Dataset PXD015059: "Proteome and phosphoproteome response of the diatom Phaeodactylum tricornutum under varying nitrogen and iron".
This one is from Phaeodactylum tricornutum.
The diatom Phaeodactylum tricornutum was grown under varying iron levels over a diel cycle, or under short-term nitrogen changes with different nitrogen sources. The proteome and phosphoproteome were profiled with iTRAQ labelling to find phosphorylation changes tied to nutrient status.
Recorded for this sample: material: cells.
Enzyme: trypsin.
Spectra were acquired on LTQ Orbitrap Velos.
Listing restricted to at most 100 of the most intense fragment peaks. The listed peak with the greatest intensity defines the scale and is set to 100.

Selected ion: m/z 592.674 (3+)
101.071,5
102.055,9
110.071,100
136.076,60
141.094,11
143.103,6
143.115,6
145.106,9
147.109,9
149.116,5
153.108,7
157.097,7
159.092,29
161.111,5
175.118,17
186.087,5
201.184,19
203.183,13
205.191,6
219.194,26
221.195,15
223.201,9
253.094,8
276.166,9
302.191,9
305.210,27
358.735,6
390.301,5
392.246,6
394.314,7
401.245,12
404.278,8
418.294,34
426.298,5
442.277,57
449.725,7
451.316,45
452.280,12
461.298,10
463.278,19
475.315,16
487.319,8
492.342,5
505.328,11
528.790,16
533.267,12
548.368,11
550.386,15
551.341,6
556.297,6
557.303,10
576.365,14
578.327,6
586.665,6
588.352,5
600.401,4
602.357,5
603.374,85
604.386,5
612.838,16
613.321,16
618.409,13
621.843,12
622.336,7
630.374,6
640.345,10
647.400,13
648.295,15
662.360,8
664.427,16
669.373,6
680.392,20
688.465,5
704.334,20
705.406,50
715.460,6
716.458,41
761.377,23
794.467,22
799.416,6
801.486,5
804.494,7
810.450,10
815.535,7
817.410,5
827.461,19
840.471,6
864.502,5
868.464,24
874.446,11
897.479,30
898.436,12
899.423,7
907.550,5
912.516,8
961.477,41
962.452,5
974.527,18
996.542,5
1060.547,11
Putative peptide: [iTRAQ8plex]-IGQIVSGIM[Oxidation]DPLGR
Assignment confidence: almost certain, 99%
Other candidates: none in contention
Formula: C70[13C]7H134N21[15N]O23S; Share of listed intensity explained: 30%; Protein: PX domain-containing protein (PTTT1_LOCUS30110, A0A8J9TFF4); Residues: 203-216; Species: Phaeodactylum tricornutum; Neutral mass: 1775.000 Da; Order not fixed by the main ion series: P11-G13
Identified fragments: 101.071 [immonium Q], 175.118 [y1], 305.210 [intact tag], 390.301 [a1], 418.294 [b1], 442.277 [y4], 475.315 [b2], 557.303 [y5], 586.665 [p-H2O^3], 603.374 [b3], 688.465 [a4], 704.334 [y6], 716.458 [b4], 799.416 [y7-H2O], 815.535 [b5], 817.410 [y7], 874.446 [y8], 897.479 [y9-CH4SO], 961.477 [y9], 996.542 [y10-CH4SO], 1060.547 [y10]